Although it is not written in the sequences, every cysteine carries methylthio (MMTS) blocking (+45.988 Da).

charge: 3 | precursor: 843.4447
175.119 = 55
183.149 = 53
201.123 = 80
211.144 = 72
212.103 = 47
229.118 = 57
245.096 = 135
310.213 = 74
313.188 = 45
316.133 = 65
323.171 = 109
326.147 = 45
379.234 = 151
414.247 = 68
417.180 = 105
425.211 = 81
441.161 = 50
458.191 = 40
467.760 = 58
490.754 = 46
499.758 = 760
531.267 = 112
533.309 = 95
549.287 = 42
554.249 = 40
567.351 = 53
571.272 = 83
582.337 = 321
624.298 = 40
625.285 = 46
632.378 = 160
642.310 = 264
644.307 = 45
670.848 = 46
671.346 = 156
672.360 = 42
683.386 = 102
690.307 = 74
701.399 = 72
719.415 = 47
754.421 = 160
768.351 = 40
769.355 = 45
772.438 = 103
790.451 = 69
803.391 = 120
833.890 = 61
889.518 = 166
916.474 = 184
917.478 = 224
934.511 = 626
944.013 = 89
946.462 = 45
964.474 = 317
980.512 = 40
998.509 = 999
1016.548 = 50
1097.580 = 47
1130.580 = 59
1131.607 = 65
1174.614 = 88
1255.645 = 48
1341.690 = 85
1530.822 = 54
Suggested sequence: LAQEEAPGPAPLVSAVPM(+15.99)ATPAPAAR 99%
Mods: oxidation on M18
Formula: C111H182N30O35S
Precursor mass error: +0.7 ppm
Share of listed intensity explained: 69%
Backbone bonds with an ion: 13 of 25
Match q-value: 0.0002
Observed mass: 2527.312 Da
Matched peaks: 175.119 = y1+; 183.149 = int PL-CO; 211.144 = int PL; 245.096 = int PM(+15.99); 310.213 = int PLV; 313.188 = b3+; 316.133 = int PM(+15.99)A; 323.171 = int APGP; 379.234 = int PAPL; 414.247 = y4+; 417.180 = int PM(+15.99)AT; 458.191 = int AQEE; 467.760 = y10-CH4SO++; 490.754 = y10-H2O++; 499.758 = y10++; 533.309 = int PGPAPL; 549.287 = y11++; 554.249 = b5-NH3+; 567.351 = int PLVSAV; 571.272 = b5+; 582.337 = y6+; 624.298 = b6-H2O+; 625.285 = b6-NH3+; 642.310 = b6+; 683.386 = y7+; 754.421 = y8+; 934.511 = y10-CH4SO+; 944.013 = y20++; 946.462 = b10-H2O+; 964.474 = b10+; 998.509 = y10+; 1097.580 = y11+; 1174.614 = b12+; 1255.645 = y13+; 1530.822 = b16+
Probable co-eluting peptide: DLDPNNVIIEQEER, 2+, precursor 842.41. Ions: 229.118 = b2+; 690.307 = y5+; 768.351 = b7+; 803.391 = y6+; 916.474 = y7+

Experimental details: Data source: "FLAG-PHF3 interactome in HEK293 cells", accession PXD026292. Taxon: Homo sapiens. Experimental condition: strain: HEK293T; material: cells (anti-FLAG immunoprecipitate); time: 48 h after transfection. Proteolytic enzyme: trypsin. MS instrument: Q Exactive | fragmentation: HCD.